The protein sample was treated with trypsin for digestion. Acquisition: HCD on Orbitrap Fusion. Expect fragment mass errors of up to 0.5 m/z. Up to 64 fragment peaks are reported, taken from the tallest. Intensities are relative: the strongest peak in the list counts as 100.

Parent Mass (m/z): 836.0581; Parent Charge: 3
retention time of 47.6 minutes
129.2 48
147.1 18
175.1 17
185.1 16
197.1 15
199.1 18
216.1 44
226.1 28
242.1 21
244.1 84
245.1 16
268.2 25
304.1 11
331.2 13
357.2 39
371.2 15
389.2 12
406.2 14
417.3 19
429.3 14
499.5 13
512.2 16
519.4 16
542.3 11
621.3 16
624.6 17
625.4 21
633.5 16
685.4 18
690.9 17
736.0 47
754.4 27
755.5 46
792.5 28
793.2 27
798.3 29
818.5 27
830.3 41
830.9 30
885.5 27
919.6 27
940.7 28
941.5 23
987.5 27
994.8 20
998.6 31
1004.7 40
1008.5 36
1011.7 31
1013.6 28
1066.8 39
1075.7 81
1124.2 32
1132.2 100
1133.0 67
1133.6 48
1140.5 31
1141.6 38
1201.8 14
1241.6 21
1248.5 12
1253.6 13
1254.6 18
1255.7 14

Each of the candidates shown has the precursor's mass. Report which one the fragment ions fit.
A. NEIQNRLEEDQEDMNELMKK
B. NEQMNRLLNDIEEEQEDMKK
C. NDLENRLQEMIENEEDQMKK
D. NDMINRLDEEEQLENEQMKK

The peptide is NEIQNRLEEDQEDMNELMKK (A).

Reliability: secure
Peak identities: y(1)-H2O at 129.2, y(1) at 147.1, a(2) at 216.1, b(2)-H2O at 226.1, b(2) at 244.1, b(3) at 357.2, y(3)-NH3 at 389.2, y(3) at 406.2, b(8)++ at 499.5, y(4) at 519.4, b(10)++ at 621.3, y(10)++ at 633.5, b(11)++ at 685.4, y(11)++ at 690.9, y(12)++ or b(6) at 755.5, y(19)+++ or b(13)-H2O++ at 798.3, parent-H2O+++ at 830.3, b(16)++ at 994.8, y(8) at 1008.5, y(16)++ at 1011.7, y(17)++ at 1075.7, y(18)++ at 1132.2, b(10) at 1241.6